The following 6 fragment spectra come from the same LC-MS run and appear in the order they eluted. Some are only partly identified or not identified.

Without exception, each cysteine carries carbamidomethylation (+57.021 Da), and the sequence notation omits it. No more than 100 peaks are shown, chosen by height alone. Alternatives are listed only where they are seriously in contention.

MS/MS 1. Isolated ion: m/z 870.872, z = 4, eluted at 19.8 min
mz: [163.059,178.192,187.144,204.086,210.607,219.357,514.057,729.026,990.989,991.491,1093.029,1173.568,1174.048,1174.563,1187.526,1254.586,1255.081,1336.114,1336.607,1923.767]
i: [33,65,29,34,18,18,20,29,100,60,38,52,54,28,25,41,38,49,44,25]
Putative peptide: unknown

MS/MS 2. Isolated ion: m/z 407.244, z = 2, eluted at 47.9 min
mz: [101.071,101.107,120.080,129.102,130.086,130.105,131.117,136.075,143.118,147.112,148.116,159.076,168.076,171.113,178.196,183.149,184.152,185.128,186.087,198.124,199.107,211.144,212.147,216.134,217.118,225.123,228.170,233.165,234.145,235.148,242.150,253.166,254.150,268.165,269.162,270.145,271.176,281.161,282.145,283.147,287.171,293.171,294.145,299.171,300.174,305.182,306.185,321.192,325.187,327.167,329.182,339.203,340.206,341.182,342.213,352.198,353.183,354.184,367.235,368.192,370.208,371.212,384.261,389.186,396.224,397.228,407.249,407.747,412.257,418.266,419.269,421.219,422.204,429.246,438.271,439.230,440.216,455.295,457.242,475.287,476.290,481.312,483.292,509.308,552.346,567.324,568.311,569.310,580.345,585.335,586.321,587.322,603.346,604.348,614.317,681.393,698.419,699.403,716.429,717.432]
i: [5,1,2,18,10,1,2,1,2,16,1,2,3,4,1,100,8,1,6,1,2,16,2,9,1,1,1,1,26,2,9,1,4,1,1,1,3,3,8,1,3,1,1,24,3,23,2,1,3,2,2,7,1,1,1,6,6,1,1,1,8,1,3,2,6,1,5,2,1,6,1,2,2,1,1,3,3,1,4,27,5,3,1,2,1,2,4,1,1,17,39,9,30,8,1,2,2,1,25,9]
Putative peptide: PLNASALK
Chance of being right: 40%
Ion assignments:
101.107 → immonium K
129.102 → y1-H2O
130.086 → y1-NH3
130.105 → y1-H2O iso1
147.112 → y1
148.116 → y1 iso1
159.076 → internal AS
183.149 → a2
184.152 → a2 iso1
185.128 → internal AL
186.087 → internal NA
211.144 → b2
212.147 → b2 iso1
293.171 → y6-H2O++
299.171 → internal LNA
300.174 → internal LNA iso1
325.187 → b3
396.224 → b4
397.228 → b4 iso1
418.266 → y4
419.269 → y4 iso1
585.335 → y6-H2O
586.321 → y6-NH3
587.322 → y6-NH3 iso1
603.346 → y6
604.348 → y6 iso1
698.419 → y7-H2O
699.403 → y7-NH3
716.429 → y7
717.432 → y7 iso1

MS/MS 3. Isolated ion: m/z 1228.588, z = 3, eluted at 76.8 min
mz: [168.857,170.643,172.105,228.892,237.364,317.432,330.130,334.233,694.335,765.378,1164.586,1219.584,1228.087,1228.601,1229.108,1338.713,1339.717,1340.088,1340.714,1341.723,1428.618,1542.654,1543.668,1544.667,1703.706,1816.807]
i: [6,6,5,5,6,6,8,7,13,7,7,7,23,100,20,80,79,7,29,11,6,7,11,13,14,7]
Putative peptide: no confident match

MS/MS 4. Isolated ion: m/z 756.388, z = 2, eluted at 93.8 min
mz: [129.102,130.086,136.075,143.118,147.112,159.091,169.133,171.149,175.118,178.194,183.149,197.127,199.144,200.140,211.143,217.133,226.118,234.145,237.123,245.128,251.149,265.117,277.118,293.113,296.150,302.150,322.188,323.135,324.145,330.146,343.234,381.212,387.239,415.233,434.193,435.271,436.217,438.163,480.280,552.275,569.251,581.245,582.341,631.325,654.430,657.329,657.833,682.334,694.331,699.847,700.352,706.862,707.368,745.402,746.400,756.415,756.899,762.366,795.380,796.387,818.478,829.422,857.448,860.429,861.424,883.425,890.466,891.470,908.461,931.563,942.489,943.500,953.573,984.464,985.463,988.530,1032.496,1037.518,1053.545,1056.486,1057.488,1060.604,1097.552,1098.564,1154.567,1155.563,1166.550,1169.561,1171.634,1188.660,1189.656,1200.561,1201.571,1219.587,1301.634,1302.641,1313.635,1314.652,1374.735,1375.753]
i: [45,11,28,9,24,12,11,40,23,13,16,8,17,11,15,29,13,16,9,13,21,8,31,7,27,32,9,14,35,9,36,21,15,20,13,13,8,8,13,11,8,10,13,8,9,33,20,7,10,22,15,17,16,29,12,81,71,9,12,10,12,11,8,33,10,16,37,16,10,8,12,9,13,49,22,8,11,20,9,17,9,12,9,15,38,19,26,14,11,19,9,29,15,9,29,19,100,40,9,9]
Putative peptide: none found
Seems to contain ions of: HWQEITFNLPVK (2+, m/z 756.40): y1 147.112, b2 324.145, y3 343.234, b4 581.245, b5 694.331, b6 795.380, y7 818.478, y8 931.563, b8 1056.486, y9 1060.604, y10 1188.660, y11 1374.735

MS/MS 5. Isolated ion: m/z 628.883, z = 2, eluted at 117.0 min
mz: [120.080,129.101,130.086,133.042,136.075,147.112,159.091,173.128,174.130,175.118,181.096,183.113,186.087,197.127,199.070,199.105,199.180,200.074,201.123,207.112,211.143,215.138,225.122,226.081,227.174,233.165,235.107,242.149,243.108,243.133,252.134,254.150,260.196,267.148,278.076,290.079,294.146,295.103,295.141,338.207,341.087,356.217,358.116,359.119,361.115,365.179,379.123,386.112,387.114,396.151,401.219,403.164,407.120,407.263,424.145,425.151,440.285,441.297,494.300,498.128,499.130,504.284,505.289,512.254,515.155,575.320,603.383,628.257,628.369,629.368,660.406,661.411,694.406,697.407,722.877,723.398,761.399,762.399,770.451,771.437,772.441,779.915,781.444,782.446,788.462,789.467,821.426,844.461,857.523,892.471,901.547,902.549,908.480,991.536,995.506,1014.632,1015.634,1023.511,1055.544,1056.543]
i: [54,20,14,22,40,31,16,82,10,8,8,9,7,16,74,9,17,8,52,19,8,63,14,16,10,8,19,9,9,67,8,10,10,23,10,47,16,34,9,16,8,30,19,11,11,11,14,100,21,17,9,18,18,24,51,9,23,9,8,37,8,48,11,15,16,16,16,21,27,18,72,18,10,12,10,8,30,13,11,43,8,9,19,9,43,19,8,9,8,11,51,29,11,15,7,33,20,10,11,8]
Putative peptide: none found

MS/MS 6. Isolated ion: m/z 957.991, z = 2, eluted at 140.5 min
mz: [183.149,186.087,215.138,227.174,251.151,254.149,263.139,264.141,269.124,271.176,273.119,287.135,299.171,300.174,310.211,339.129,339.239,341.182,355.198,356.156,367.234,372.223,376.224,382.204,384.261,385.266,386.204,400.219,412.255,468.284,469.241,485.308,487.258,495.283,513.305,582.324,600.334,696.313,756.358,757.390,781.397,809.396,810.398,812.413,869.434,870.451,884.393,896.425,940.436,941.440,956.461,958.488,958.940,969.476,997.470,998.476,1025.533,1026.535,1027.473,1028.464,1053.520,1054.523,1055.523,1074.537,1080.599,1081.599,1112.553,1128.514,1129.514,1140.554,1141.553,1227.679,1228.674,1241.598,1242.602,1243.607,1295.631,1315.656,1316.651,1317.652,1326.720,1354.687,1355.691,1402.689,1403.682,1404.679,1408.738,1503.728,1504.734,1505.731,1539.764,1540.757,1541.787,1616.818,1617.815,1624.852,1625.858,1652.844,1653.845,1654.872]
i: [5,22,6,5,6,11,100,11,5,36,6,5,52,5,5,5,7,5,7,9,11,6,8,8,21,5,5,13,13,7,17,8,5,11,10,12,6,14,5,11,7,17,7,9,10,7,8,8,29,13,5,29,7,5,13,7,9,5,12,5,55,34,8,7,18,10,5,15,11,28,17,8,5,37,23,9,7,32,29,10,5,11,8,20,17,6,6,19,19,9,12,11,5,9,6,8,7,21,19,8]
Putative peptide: no confident match

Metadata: Sample: Homo sapiens. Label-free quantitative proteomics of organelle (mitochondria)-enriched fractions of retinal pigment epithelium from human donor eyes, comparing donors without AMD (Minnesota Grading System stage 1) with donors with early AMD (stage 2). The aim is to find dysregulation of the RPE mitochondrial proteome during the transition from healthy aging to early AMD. Sample details: material: retinal pigment epithelium, organelle-enriched fraction; clinical group: no AMD (Minnesota Grading System stage 1). The proteins underwent trypsin digestion. The mass spectrometer used for acquisition was Orbitrap Fusion Lumos.